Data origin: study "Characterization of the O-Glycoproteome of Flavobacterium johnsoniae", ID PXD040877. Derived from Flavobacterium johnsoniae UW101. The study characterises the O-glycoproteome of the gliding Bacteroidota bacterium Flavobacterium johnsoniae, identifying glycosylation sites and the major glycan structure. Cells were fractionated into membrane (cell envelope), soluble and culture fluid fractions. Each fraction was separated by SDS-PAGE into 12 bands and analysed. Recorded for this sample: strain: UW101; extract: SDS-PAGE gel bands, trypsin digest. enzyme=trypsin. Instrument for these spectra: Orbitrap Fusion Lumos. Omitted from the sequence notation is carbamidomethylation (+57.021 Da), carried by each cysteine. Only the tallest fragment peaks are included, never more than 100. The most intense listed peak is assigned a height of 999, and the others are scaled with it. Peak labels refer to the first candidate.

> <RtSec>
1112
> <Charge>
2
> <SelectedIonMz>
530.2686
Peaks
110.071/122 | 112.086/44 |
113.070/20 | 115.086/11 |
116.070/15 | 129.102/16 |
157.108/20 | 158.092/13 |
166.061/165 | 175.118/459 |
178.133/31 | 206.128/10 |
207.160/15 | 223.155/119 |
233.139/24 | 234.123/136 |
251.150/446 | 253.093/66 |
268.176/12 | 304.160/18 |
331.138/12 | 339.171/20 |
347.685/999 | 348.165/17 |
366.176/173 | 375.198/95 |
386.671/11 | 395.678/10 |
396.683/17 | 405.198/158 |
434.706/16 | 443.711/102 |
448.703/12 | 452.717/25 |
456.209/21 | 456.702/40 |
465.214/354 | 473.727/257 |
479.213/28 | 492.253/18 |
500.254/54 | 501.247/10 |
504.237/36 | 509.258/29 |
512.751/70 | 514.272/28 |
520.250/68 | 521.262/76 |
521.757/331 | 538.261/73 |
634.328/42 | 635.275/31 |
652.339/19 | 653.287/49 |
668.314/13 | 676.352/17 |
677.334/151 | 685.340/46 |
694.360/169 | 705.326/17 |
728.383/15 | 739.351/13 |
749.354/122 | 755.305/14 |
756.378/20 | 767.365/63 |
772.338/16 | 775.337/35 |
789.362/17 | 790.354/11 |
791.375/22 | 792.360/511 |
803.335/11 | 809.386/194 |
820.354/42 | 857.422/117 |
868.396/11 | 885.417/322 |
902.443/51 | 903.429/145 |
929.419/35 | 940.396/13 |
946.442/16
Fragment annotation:
  110.071 imm. H
  112.086 imm. R-NH3
  157.108 y(1)-H2O
  158.092 y(1)-NH3
  175.118 y(1)
  223.155 a(2)
  233.139 b(2)-H2O
  251.150 b(2)
  253.093 internal-HD
  304.160 y(2)
  339.171 y(5)-NH3²⁺
  347.685 y(5)²⁺
  348.165 b(3)-H2O
  366.176 b(3)
  375.198 y(3)
  396.683 y(6)-NH3²⁺
  405.198 y(6)²⁺
  465.214 y(7)-NH3²⁺
  473.727 y(7)²⁺
  514.272 y(4)-NH3
  520.250 internal-YRAE
  521.262 parent-H2O²⁺
  521.757 parent-NH3²⁺
  668.314 b(5)-NH3
  676.352 y(5)-H2O
  677.334 y(5)-NH3
  685.340 b(5)
  694.360 y(5)
  728.383 a(6)
  739.351 b(6)-NH3
  756.378 b(6)
  791.375 y(6)-H2O
  792.360 y(6)-NH3
  809.386 y(6)
  857.422 a(7)
  868.396 b(7)-NH3
  885.417 b(7)
  929.419 y(7)-NH3
  946.442 y(7)
Proposed peptide: LHDYRAER [secure]
PTMs: none
Formula: C45H70N16O14
Monoisotopic mass: 1058.5257 Da
Precursor error: -2.9 ppm
Explained intensity: 77%
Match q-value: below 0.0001
Source protein: Uncharacterized protein (Fjoh_0504, A5FMM2)
Residues: 65-72
Taxon: Flavobacterium johnsoniae
Residues the ladder does not order: Y4-R5